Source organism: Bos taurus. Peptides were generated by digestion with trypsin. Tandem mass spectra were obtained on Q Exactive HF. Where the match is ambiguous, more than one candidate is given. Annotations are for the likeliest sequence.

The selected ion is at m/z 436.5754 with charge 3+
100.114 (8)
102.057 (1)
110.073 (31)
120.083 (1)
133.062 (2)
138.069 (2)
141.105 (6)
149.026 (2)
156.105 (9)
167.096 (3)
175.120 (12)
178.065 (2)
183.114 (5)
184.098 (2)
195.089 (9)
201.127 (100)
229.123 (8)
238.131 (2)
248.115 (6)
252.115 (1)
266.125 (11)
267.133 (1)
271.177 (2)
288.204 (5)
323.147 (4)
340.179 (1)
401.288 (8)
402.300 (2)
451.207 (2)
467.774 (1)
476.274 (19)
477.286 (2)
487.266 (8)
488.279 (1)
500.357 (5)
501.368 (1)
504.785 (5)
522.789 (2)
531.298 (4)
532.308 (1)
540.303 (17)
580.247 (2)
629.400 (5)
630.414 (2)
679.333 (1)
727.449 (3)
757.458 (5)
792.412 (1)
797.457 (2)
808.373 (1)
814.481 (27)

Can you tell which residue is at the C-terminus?
Arginine, written R.

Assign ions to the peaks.
- 175.120: y(1)
- 288.204: y(2)
- 401.288: y(3)
- 500.357: y(4)
- 629.400: y(5)
- 757.458: y(6)
- 814.481: y(7)
- 476.274: y(8)^2+
- 504.785: y(9)^2+
- 540.303: y(10)^2+
- 271.177: y(2)-NH3
- 797.457: y(7)-NH3
- 531.298: y(10)-H2O^2+
- 195.089: GH internal
- 266.125: AGH internal
- 323.147: HGQ internal
- 102.057: imm E
- 110.073: imm H

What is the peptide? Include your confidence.
DIAGHGQEVLIR
Probability correct: 0.99

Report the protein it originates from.
Myoglobin (MB, P68082, Equus caballus), residues 21 to 32.